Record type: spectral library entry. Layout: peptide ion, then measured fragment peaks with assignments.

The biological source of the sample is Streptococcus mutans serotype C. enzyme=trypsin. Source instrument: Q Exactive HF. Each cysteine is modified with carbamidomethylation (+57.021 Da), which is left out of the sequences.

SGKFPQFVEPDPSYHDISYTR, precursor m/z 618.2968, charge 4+
175.119 16 y1
185.092 32 int PS
186.124 7 int GK
191.081 7
201.123 11 int IS
209.092 12
213.086 32 int PD
217.257 8
219.149 21 int FV-CO
226.118 24 int PQ
229.117 9 int VE
247.143 11 int FV
253.093 7 int HD
267.655 8
273.159 12
301.129 8 int YH
309.172 9
323.171 15 b6^2+
330.143 10
373.186 21 int FPQ
382.707 17
396.705 15 b7^2+
402.214 10 b4-H2O
420.223 42 b4
432.244 7
439.232 10 y3
446.219 29 y7^2+
472.255 7 int PQFV
485.212 9 int PSYH
490.191 7
517.275 7 b5
526.262 39 y4
527.754 17 y8^2+
531.254 8
534.302 7
567.296 8
571.266 23 y9^2+
600.237 17 int PSYHD
610.787 14 y10-H2O^2+
627.321 7 b6-H2O
628.308 9 b6-NH3
639.346 56 y5
645.334 74 b6
648.347 8
677.307 15 y11^2+
725.832 43 y12^2+
737.348 7 y6-NH3
744.399 7
754.371 80 y6
764.411 12 a7
774.390 11 b7-H2O
775.376 10 b7-NH3
781.350 37 y13-H2O^2+
792.404 66 b7
874.426 9
885.383 7
891.433 100 y7
923.350 7
1054.494 35 y8
1141.526 29 y9
1175.592 7
1238.577 60 y10
1353.609 9 y11
1450.650 8 y12
Conf.: 99%

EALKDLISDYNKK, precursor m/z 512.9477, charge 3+
110.072 86
129.102 99 y1-H2O
130.087 16 y1-NH3
136.076 56 imm(Y)
147.113 14 y1
201.123 16 int IS
243.143 13 int NK
275.206 12 y2
303.673 100
357.216 13
389.250 12 y3
434.217 44
539.283 49 b5-H2O
552.307 12 y4
571.260 12
593.305 18
624.378 16
652.365 66 b6-H2O
667.333 17 y5
670.374 44 b6
754.372 97 y6
782.357 14
Conf.: 99%